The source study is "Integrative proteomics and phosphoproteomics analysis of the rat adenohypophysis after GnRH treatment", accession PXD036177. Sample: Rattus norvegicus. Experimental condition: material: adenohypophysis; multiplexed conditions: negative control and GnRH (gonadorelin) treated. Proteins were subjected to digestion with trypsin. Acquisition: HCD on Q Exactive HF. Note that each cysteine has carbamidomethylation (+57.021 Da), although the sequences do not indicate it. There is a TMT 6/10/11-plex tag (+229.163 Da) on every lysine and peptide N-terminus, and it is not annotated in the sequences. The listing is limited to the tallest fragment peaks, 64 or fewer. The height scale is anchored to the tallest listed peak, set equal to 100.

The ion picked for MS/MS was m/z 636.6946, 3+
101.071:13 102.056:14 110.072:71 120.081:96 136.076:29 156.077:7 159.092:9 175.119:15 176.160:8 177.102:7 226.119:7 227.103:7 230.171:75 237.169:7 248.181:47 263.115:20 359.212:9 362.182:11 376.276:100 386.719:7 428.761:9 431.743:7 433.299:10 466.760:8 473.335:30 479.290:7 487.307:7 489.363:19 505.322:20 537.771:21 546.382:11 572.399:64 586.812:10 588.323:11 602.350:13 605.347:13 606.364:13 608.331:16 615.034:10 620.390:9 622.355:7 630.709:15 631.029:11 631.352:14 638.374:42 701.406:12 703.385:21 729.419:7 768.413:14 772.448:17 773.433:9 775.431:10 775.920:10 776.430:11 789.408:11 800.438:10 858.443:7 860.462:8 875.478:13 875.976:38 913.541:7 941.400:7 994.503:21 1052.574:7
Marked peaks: nothing assigned
ID: not identified